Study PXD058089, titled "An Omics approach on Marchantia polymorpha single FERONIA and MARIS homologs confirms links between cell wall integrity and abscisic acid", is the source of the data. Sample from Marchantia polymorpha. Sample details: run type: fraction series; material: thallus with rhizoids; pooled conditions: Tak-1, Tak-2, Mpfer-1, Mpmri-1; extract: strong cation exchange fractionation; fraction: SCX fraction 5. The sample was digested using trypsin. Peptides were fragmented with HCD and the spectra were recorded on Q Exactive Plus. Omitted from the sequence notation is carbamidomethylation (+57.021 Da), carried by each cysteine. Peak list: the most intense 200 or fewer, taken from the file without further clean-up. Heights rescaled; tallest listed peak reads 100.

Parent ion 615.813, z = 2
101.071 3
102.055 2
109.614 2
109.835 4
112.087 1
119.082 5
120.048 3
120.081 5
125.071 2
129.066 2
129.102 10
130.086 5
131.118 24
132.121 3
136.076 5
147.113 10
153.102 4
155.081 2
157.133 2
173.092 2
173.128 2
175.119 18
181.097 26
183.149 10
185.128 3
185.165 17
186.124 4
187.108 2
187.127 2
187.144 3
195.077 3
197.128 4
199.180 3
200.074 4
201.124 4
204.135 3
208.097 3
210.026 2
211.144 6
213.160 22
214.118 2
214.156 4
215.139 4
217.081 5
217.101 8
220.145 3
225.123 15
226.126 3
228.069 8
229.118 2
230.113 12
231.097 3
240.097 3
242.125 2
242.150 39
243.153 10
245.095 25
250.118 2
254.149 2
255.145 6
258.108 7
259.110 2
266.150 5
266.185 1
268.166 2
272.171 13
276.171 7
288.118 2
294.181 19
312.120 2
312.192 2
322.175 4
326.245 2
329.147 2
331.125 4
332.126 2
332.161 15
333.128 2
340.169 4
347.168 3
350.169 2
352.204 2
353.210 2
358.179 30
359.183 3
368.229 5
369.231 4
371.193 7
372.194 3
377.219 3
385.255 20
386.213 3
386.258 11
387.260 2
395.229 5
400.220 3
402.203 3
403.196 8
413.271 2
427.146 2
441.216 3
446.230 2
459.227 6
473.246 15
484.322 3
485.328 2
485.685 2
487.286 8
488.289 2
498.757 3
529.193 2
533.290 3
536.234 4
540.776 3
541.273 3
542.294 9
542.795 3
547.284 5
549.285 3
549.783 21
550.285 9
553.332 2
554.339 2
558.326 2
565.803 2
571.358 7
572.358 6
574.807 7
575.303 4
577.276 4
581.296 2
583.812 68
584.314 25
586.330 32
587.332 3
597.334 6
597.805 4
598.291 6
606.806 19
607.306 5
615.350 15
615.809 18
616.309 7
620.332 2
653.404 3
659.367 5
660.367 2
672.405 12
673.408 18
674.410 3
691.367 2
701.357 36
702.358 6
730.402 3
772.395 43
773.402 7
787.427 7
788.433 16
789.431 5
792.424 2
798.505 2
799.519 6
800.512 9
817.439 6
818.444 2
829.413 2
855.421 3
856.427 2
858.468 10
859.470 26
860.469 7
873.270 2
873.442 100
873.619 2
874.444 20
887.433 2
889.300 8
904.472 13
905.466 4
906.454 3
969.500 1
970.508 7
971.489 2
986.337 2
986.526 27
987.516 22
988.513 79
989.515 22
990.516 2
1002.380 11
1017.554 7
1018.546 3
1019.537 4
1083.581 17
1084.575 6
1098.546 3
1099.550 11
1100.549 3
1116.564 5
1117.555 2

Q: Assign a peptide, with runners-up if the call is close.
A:
  M(ox)PITADLSNPR | 0.99

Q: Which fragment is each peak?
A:
m/z 112.09: immonium R-NH3
m/z 120.05: a1
m/z 175.12: y1
m/z 181.10: b2-CH4SO
m/z 217.10: a2
m/z 245.10: b2
m/z 255.15: y2-NH3
m/z 272.17: y2
m/z 288.12: int TAD
m/z 294.18: b3-CH4SO
m/z 312.19: int PIT
m/z 340.17: b3-H2O
m/z 358.18: b3
m/z 359.18: b3 13C
m/z 386.21: y3
m/z 395.23: b4-CH4SO
m/z 441.22: b4-H2O
m/z 459.23: b4
m/z 473.25: y4
m/z 533.29: y10-H2O 2+
m/z 542.29: y10 2+
m/z 542.80: y10 2+ 13C
m/z 581.30: b6-CH4SO
m/z 583.81: precursor-CH4SO 2+
m/z 584.31: precursor-CH4SO 2+ 13C
m/z 586.33: y5
m/z 587.33: y5 13C
m/z 606.81: precursor-H2O 2+
m/z 607.31: precursor-H2O 2+ 13C
m/z 615.81: precursor 2+
m/z 616.31: precursor 2+ 13C
m/z 701.36: y6
m/z 702.36: y6 13C
m/z 772.40: y7
m/z 773.40: y7 13C
m/z 873.44: y8
m/z 874.44: y8 13C
m/z 969.50: y9-NH3
m/z 986.53: y9
m/z 1083.58: y10
m/z 1084.58: y10 13C
Looks chimeric with: IQEADTSVPLR [z=2] - b2 242.15, b3 371.19, y3 385.26, y4 484.32, y5 571.36, y6 672.41, y7 787.43, y8 858.47, y9 987.52